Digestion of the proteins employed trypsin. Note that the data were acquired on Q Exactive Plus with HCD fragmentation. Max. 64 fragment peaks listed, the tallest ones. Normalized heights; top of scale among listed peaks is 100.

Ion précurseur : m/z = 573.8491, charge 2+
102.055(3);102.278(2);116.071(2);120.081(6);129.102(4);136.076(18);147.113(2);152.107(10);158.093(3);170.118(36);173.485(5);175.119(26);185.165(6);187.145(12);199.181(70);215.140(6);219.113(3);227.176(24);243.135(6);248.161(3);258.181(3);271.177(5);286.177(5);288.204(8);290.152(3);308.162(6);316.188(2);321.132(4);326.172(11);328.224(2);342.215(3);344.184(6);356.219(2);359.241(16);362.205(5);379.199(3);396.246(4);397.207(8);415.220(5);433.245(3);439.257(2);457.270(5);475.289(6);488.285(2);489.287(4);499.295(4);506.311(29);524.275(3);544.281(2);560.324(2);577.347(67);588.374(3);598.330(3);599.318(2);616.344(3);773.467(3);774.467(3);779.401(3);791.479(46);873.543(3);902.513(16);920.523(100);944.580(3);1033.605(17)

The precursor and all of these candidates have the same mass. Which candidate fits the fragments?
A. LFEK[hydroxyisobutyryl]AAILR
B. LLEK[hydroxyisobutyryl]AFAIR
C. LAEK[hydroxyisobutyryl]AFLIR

Option B: LLEK[hydroxyisobutyryl]AFAIR. Ion types: b and y; matched: 3 for A, 11 for B and 3 for C.

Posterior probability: 90%
Ion assignments:
| m/z | ion |
|---|---|
| 175.12 | y1 |
| 288.20 | y2 |
| 359.24 | y3 |
| 506.31 | y4 |
| 577.35 | y5 |
| 791.48 | y6 |
| 396.25 | y6++ |
| 920.52 | y7 |
| 1033.61 | y8 |
| 227.18 | b2 |
| 356.22 | b3 |
| 158.09 | y1-NH3 |
| 271.18 | y2-NH3 |
| 342.22 | y3-NH3 |
| 489.29 | y4-NH3 |
| 560.32 | y5-NH3 |
| 902.51 | y7-H2O |
| 199.18 | a2 |
| 328.22 | a3 |
| 215.14 | int LE-CO |
| 219.11 | int AF |
| 243.14 | int LE |
| 258.18 | int K[hydroxyisobutyryl]A-CO |
| 286.18 | int K[hydroxyisobutyryl]A |
| 290.15 | int AFA |
| 316.19 | int EK[hydroxyisobutyryl]-CO |
| 326.17 | int EK[hydroxyisobutyryl]-H2O |
| 344.18 | int EK[hydroxyisobutyryl] |
| 397.21 | int EK[hydroxyisobutyryl]A-H2O |
| 415.22 | int EK[hydroxyisobutyryl]A |
| 433.25 | int K[hydroxyisobutyryl]AF |
| 439.26 | int LEK[hydroxyisobutyryl]-H2O |
| 457.27 | int LEK[hydroxyisobutyryl] |
| 102.06 | imm E |
| 120.08 | imm F |